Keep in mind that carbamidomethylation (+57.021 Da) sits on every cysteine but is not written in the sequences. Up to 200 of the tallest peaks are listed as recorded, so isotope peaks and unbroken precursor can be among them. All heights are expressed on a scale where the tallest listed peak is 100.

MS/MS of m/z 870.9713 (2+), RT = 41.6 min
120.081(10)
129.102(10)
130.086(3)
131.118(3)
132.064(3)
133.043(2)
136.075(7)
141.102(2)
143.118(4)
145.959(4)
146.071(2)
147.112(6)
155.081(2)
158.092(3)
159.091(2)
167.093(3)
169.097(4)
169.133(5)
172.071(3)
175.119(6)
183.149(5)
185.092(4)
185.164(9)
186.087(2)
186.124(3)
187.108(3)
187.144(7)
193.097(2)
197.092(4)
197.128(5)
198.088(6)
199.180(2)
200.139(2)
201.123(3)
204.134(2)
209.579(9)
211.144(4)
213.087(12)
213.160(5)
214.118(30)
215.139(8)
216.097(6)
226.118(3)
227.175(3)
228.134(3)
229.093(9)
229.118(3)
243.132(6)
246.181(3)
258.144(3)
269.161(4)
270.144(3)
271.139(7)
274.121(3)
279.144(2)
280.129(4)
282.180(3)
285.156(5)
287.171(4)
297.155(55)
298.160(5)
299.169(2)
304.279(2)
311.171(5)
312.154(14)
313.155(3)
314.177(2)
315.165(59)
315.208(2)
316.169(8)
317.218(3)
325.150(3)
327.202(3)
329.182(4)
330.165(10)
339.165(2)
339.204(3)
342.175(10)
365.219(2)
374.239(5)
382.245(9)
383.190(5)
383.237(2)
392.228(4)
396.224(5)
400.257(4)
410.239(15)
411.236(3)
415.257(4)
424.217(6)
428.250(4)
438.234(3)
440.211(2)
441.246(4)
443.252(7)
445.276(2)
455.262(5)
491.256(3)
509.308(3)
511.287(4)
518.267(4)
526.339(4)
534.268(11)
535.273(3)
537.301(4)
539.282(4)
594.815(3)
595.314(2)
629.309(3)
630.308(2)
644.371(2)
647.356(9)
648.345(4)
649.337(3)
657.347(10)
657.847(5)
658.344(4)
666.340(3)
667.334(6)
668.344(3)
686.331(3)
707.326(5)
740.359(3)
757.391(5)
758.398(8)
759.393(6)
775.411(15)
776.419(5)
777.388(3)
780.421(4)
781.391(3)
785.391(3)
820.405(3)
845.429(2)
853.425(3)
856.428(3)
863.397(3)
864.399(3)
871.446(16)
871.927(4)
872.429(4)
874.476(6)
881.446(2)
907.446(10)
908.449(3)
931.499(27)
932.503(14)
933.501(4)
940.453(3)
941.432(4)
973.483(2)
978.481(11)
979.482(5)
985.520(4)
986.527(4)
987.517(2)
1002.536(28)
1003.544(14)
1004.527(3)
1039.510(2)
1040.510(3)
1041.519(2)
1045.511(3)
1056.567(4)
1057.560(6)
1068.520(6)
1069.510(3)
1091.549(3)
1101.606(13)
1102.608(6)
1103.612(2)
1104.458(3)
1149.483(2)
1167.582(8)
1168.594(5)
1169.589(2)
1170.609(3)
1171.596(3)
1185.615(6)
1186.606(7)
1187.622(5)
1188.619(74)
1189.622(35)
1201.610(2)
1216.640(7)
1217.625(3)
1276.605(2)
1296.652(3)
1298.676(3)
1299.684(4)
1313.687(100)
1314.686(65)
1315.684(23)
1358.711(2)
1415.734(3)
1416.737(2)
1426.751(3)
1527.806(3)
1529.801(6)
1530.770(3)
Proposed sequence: VNTLPDVAGVQLCGAVK - 99%
Chemical formula: C75H129N21O24S
Bonds covered: 15 of 16
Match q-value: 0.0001
Protein match: Glycerol-3-phosphate dehydrogenase [NAD(+)] (TGGT1_307570, S7UGS8)
Protein positions: 660-676
Species: Toxoplasma gondii
Order not fixed by the main ion series: V1-N2
Peak assignments:
129.10 y1-H2O
130.09 y1-NH3
133.04 immonium C(cam)
147.11 y1
183.15 int. LP-CO
185.09 int. PD-CO
186.12 a2
187.14 int. TL-CO
197.09 b2-NH3
197.13 int. TL-H2O
198.09 int. NT-H2O
200.14 int. VQ-CO
211.14 int. LP
213.09 int. PD
214.12 b2
215.14 int. TL
216.10 int. NT
228.13 int. VQ
246.18 y2
274.12 int. LC
285.16 int. GVQ
287.17 a3
297.16 b3-H2O
298.16 b3-H2O isotope
311.17 int. NTL-H2O
312.15 int. PDV
313.16 int. PDV isotope
315.17 b3
316.17 b3 isotope
317.22 y3
327.20 int. VAGV
329.18 int. NTL
374.24 y4
383.19 int. PDVA
400.26 a4
410.24 b4-H2O
428.25 b4
440.21 int. PDVAG
534.27 y5
535.27 y5 isotope
539.28 int. PDVAGV
647.36 y6
648.35 y13-H2O 2+
657.35 y13 2+
657.85 y13 2+ isotope
658.34 y13 2+ 2nd isotope
775.41 y7
776.42 y7 isotope
874.48 y8
931.50 y9
932.50 y9 isotope
933.50 y9 2nd isotope
985.52 y10-NH3
986.53 y10-NH3 isotope
1002.54 y10
1003.54 y10 isotope
1101.61 y11
1102.61 y11 isotope
1103.61 y11 2nd isotope
1216.64 y12
1296.65 y13-NH3
1313.69 y13
1314.69 y13 isotope
1315.68 y13 2nd isotope
1527.81 y15

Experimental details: The biological source of the sample is Toxoplasma gondii GT1. The digesting enzyme was trypsin. MS used: Q Exactive.